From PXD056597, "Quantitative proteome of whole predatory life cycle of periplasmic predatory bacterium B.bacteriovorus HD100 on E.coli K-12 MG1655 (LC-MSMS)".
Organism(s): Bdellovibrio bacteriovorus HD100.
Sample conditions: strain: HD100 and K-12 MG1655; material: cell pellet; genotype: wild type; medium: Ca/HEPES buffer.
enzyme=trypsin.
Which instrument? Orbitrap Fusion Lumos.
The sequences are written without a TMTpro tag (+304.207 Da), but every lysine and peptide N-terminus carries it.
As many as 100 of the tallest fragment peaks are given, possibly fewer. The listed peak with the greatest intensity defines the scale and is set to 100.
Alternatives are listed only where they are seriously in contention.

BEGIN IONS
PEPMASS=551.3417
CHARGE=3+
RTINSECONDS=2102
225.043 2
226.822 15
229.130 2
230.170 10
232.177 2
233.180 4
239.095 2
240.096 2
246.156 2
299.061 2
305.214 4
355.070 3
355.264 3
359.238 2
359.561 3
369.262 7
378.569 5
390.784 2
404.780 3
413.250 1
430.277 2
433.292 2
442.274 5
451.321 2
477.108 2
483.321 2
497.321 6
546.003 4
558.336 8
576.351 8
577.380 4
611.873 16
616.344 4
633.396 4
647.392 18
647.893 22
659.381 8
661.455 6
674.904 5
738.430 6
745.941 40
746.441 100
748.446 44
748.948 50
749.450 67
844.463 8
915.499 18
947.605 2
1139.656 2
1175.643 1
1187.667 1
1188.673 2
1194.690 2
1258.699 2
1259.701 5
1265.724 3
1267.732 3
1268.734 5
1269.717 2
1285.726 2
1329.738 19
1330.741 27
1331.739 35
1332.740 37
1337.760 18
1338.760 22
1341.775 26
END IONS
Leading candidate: KAGQTGAAIAR
ID confidence: 90%
Mods: only the fixed ones | Molecular formula: C59[13C]14H128N18[15N]4O20 | Monoisotopic mass: 1651.0026 Da | Matched intensity: 18% | Protein match: Adventurous gliding motility protein U (B9G79_14345, A0A1Z3NB59) | Organism: Bdellovibrio bacteriovorus | Measured neutral mass: 1651.003 Da | Order not shown by the fragments: A10-R11
Ions assigned: y2+ at 246.156, y3+ at 359.238, y4+ at 430.277, y6+ at 558.336, y7+ at 659.381, y9+ at 844.463, y10+ at 915.499, b1++ at 369.262, b2++ at 404.780, b3++ at 433.292, b4++ at 497.321, b6++ at 576.351, b7++ at 611.873, b8++ at 647.392, y2-NH3+ at 229.130, y4-NH3+ at 413.250, cleaved tag at 305.214, b8++ 13C at 647.893